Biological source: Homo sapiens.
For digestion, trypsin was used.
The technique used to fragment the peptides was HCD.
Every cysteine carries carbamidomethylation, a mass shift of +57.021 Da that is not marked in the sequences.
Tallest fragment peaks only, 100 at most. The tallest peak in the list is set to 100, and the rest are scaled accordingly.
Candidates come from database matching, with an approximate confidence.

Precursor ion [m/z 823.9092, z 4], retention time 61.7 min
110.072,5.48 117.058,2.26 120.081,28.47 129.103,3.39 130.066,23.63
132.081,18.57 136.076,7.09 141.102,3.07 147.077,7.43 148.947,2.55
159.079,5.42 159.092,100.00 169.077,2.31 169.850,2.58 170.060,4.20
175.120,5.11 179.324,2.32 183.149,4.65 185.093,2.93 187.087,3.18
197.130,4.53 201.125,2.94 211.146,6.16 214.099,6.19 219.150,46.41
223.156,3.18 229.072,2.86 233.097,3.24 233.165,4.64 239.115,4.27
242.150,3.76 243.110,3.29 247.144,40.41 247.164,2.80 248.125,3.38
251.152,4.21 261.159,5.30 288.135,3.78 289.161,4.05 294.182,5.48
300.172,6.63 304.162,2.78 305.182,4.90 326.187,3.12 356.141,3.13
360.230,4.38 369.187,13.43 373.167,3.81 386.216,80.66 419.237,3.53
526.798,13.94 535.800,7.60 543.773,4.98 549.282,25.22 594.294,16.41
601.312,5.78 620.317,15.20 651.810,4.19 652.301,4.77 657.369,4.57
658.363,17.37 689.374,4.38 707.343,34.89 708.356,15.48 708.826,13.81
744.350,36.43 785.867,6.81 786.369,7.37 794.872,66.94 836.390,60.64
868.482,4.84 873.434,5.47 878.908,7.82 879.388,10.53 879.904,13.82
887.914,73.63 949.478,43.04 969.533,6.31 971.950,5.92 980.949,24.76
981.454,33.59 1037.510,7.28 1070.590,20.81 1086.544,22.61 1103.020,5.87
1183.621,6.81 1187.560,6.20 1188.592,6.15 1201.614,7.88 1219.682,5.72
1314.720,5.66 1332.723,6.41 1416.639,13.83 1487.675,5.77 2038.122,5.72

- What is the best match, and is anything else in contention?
  VFLGTGTPLTTMLWWTANDTHIESAYPGGR, probability 0.99

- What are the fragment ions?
  Imm-W = 159.092; y4 = 386.216; y16++ = 887.914; y15++ = 794.872; y8 = 836.390; a2 = 219.150; y9 = 949.478; b2 = 247.144; y14++ = 744.350; y7 = 707.343; y17++ 13C = 981.454; Imm-F = 120.081; y5 = 549.282; y17++ = 980.949; y10 = 1086.544; b11-H2O = 1070.590; b7-H2O = 658.363; y11++ = 594.294; y6 = 620.317; y13 = 1416.639; y13++ = 708.826; y4-NH3 = 369.187; y16-NH3++ = 879.388; b12-H2O = 1201.614; y16-H2O++ = 878.908; y15-NH3++ = 786.369; y18++ = 1037.510; Imm-Y = 136.076; y15-H2O++ = 785.867; internal LW = 300.172; b13 = 1332.723; b10-H2O = 969.533; y11 = 1187.560; internal PL = 211.146; y17-H2O++ = 971.950; y19++ = 1103.020; y14 = 1487.675; b13-H2O = 1314.720; Imm-H = 110.072; internal FL = 261.159; y1 = 175.120; y10++ = 543.773; b9-H2O = 868.482; internal PL-CO = 183.149; internal FL-CO = 233.165; internal PLTTML = 657.369; b3 = 360.230; internal TH = 239.115; internal HI = 251.152; y12++ = 651.810; y3 = 289.161; internal WW = 373.167; internal WT = 288.135; internal TM = 233.097; internal HI-CO = 223.156

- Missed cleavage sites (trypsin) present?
  No, none.

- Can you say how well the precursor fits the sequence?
  Compared with the calculated m/z (823.9078), the error amounts to +1.6 ppm.

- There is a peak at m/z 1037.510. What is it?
  The annotation at m/z 1037.510 is y18++, which stands for the last 18 residues (LWWTANDTHIESAYPGGR), charge 2+.